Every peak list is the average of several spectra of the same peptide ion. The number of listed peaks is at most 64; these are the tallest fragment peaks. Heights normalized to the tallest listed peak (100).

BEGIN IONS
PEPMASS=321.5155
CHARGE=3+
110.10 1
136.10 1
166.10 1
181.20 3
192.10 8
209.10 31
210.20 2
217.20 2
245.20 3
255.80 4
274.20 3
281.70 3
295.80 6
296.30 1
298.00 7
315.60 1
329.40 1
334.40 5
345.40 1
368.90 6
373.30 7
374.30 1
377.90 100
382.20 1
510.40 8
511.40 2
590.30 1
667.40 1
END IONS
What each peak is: 274.20: y2, 373.30: y3, 510.40: y4, 255.80: y4++, 377.90: y6++, 298.00: y7+++, 209.10: b2, 590.30: b5, 295.80: b5++, 181.20: a2, 374.30: y3 iso1, 511.40: y4 iso1
Peptide: AHPFHVVR
Conf.: near certain
Modifications: none
Molecular formula: C45H67N15O9
Cleavages seen: 5 of 7
Order not fixed by the main ion series: P3-F4, V7-R8

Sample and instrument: The sample derives from Schizosaccharomyces pombe. The fragments were produced by CID. Low-resolution MS/MS; allow 0.5 m/z on fragment masses.